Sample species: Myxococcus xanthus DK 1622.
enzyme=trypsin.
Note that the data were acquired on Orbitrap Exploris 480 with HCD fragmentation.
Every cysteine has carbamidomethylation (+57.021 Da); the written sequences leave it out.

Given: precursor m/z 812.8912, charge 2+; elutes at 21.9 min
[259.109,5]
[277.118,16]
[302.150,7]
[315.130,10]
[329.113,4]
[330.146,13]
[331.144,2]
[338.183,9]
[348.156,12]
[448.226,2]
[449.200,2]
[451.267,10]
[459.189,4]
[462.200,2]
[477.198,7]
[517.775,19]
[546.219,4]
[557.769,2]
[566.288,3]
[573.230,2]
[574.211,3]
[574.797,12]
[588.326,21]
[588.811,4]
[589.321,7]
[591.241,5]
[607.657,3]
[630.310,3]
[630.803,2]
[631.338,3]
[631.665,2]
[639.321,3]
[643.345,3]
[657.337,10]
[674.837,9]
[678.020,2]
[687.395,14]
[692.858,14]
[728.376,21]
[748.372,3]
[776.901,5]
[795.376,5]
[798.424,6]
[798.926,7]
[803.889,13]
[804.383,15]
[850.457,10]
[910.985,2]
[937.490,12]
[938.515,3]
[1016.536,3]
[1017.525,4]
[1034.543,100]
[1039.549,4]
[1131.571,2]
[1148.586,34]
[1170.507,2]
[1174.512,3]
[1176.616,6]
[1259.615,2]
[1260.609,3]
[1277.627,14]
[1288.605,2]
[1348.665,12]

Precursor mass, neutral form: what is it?
The expression (m/z − 1.00728) × 2 evaluates to 1623.768 Da.

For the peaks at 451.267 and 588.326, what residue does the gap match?
The interval measures 137.059 and matches histidine (H), residue mass 137.059.

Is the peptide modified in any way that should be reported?
The answer is no.

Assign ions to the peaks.
338.183,y2
451.267,y3
588.326,y4
687.395,y5
850.457,y6
937.490,y7
1034.543,y8
517.775,y8^2
1148.586,y9
574.797,y9^2
1277.627,y10
639.321,y10^2
1348.665,y11
674.837,y11^2
748.372,y12^2
277.118,b2
348.156,b3
477.198,b4
591.241,b5
1174.512,b10
1016.536,y8-H2O
1017.525,y8-NH3
566.288,y9-NH3^2
1259.615,y10-H2O
1260.609,y10-NH3
630.310,y10-H2O^2
630.803,y10-NH3^2
259.109,b2-H2O
330.146,b3-H2O
459.189,b4-H2O
573.230,b5-H2O
574.211,b5-NH3
803.889,prec-H2O^2
804.383,prec-NH3^2
315.130,internal-AEN
462.200,internal-FAEN

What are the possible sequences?
EFAENPSYVHLYR
Assignment confidence: high

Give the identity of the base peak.
The ion y8 gives the peak at m/z 1034.543; it corresponds to the last 8 residues (PSYVHLYR), charge 1+.